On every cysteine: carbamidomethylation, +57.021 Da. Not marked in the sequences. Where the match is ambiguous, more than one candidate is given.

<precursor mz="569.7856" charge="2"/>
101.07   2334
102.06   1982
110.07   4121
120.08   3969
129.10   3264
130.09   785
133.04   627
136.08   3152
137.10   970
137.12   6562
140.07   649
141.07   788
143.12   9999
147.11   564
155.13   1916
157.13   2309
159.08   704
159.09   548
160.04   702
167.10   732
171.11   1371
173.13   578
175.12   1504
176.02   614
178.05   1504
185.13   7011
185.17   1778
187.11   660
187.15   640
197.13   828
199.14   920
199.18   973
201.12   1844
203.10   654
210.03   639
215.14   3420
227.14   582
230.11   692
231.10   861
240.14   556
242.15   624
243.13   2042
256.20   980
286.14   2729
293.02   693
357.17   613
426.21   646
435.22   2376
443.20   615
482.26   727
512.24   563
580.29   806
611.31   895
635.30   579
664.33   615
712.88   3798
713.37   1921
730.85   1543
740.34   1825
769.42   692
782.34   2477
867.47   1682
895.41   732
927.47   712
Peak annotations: 185.13 y1 +R[Label:13C(6)15N(4)], 482.26 y4 +APE, 611.31 y5 +E, 740.34 y6 +E, 171.11 b2 +LG, 286.14 b3 +D, 143.12 a2, 102.06 imm. E
First choice: LGDLEEAPER[Label:13C(6)15N(4)]
Match confidence: very high, 99%
Other possibilities: none
Modified residues: a heavy SILAC label on R10
Calculated monoisotopic mass: 1137.5541 Da
Mass error: +2.2 ppm
Explained intensity: 25%
Bond coverage: 6 of 9
Source protein: Sodium-dependent phosphate transporter 1 (SLC20A1, Q8WUM9)
Position in protein: 321-330
Residues the ladder does not order: L1-G2, A7-E9

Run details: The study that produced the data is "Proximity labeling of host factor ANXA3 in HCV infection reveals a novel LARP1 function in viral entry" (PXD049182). The study looks for host proteins near annexin A3 (ANXA3) in hepatitis C virus-infected hepatoma cells, using BioID2 proximity labeling with SILAC quantification. ANXA3-BioID2 or BioID2-only cells, HCV-infected or uninfected, were biotin-labeled. Experimental condition: organism: Homo sapiens; hepatitis C virus; strain: Huh7.5; material: cell lysate streptavidin pull-down; extract: biotinylated proteins, streptavidin enrichment, in-gel trypsin digest. Digest: trypsin. Instrument and fragmentation method: Q Exactive, HCD.